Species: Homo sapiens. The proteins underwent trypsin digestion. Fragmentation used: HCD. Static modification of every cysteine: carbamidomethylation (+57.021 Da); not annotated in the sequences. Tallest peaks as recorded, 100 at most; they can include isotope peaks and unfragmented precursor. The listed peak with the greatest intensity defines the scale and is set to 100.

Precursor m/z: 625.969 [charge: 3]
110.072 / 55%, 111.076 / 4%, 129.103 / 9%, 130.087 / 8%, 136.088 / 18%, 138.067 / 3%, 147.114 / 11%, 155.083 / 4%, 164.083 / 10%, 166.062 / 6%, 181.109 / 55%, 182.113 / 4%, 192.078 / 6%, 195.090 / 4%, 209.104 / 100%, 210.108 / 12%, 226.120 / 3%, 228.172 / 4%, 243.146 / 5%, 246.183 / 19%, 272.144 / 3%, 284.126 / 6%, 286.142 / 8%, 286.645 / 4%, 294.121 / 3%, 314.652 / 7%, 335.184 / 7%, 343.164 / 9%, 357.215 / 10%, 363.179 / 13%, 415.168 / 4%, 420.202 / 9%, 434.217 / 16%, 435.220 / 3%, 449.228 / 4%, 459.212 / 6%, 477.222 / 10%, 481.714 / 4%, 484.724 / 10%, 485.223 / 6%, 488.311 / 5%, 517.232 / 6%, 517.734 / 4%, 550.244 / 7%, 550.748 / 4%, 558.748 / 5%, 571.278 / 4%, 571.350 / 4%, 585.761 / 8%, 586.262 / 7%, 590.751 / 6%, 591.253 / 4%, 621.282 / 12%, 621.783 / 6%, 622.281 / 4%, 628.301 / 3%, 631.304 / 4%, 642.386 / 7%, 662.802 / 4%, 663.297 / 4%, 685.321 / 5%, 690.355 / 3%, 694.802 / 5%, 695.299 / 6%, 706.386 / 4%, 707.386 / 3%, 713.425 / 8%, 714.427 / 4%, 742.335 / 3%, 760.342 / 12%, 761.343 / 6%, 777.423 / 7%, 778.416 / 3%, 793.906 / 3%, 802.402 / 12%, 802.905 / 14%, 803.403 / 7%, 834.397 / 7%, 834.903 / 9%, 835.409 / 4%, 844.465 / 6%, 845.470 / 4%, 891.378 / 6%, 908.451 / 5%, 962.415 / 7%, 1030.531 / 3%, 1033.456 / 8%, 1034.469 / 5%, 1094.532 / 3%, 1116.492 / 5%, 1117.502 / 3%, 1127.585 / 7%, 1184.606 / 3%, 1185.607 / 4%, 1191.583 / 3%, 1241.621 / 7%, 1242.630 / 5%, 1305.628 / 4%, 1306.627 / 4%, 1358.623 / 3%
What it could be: {"HAPGAHGGPGEMAAM[Oxidation]IEVK": "near certain"}
Modifications: oxidation on M15
Protein's organism: Homo sapiens
Measured neutral mass: 1874.885 Da
What each peak is:
- 147.114: y1
- 246.183: y2
- 488.311: y4
- 706.386: y6
- 777.423: y7
- 1094.532: y10
- 1191.583: y11
- 1305.628: y13
- 834.397: y17++
- 209.104: b2
- 363.179: b4
- 434.217: b5
- 571.278: b6
- 286.142: b6++
- 628.301: b7
- 314.652: b7++
- 685.321: b8
- 343.164: b8++
- 420.202: b10++
- 484.724: b11++
- 550.244: b12++
- 585.761: b13++
- 621.282: b14++
- 694.802: b15++
- 129.103: y1-H2O
- 130.087: y1-NH3
- 228.172: y2-H2O
- 357.215: y3-H2O
- 571.350: y5-CH4SO
- 642.386: y6-CH4SO
- 713.425: y7-CH4SO
- 844.465: y8-CH4SO
- 1030.531: y10-CH4SO
- 1127.585: y11-CH4SO
- 1184.606: y12-CH4SO
- 1241.621: y13-CH4SO
- 802.402: y17-CH4SO++
- 742.335: b16-H2O++
- 181.109: a2
- 335.184: a4
- 155.083: internal PG
- 195.090: internal HG
- 226.120: internal APG
- 284.126: internal PGE
- 415.168: internal PGEM
- 477.222: internal PGAHGG
- 110.072: immonium H
- 111.076: immonium H isotope
- 182.113: a2 isotope
- 210.108: b2 isotope
- 286.645: b6++ isotope
- 435.220: b5 isotope
- 485.223: b11++ isotope
- 550.748: b12++ isotope
- 586.262: b13++ isotope
- 621.783: b14++ isotope
- 622.281: b14++ 2nd isotope
- 695.299: b15++ isotope
- 707.386: y6 isotope
- 714.427: y7-CH4SO isotope
- 802.905: y17-CH4SO++ isotope
- 803.403: y17-CH4SO++ 2nd isotope
- 834.903: y17++ isotope
- 835.409: y17++ 2nd isotope
- 845.470: y8-CH4SO isotope
- 1185.607: y12-CH4SO isotope
- 1242.630: y13-CH4SO isotope
- 1306.627: y13 isotope